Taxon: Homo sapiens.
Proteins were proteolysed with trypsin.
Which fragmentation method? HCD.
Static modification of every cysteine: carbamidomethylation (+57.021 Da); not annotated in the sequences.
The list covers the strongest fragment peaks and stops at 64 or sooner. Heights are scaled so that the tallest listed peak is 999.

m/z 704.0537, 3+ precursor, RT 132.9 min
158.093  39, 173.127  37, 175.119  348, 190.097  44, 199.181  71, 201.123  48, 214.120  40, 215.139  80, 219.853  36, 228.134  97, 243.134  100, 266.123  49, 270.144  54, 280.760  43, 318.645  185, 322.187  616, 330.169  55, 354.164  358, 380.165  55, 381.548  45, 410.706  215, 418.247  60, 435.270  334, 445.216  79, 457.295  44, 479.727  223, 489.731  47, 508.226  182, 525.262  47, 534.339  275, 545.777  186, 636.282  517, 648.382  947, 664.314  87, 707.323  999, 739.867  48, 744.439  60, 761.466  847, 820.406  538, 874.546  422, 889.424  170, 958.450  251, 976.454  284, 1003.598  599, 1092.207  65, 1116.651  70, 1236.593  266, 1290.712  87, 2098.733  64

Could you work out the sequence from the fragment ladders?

The precursor at m/z 704.0537 with charge 3+ has a neutral mass of 2109.139 Da.

y ladder, starting at 19.018 for water plus a proton, read from the C-terminus:
y1 175.119: +156.101 = R
y2 322.187: +147.068 = F
y3 435.270: +113.083 = L/I
y4 534.339: +99.069 = V
y5 648.382: +114.043 = N
y6 761.466: +113.084 = L/I
y7 874.546: +113.080 = L/I
y8 1003.598: +129.052 = E
Subtract the last y ion from the whole peptide (MH+): 1106.55 = an open gap

The b-ion series, read from the N-terminus, with a start of 1.007 (one proton):
b 380.165: +379.158 = an open gap
b 508.226: +128.061 = Q
b 636.282: +128.056 = Q
b 707.323: +71.041 = A
b 820.406: +113.083 = L/I
b 1236.593: +416.187 = an open gap

Across the two ladders, b 820.406 to the complement of y 1003.598: 287.15 = tentatively M + R, order unknown

Combined: <gap 379.158>QQAL<gap 287.15>ELLNVLFR. These steps give only the mass of each gap. L stands for leucine or isoleucine, which have the same mass.

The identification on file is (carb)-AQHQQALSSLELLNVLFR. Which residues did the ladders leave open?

379.158: (carb)-AQH, 379.160 by calculation
287.15: SSL, 287.148 by calculation
Its calculated mass is 2109.133 Da, and the precursor gives 2109.139.

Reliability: 99%
Identified fragments: 175.119 y1, 322.187 y2, 435.270 y3, 534.339 y4, 648.382 y5, 761.466 y6, 874.546 y7, 1003.598 y8, 380.165 b3, 508.226 b4, 636.282 b5, 318.645 b5++, 707.323 b6, 354.164 b6++, 820.406 b7, 410.706 b7++, 1236.593 b11, 158.093 y1-NH3, 418.247 y3-NH3, 744.439 y6-NH3, 889.424 b8-H2O, 445.216 b8-H2O++, 976.454 b9-H2O, 173.127 internal LS-CO, 201.123 internal LS, 214.120 internal NV, 215.139 internal LE-CO, 228.134 internal LN, 243.134 internal LE, 266.123 internal QH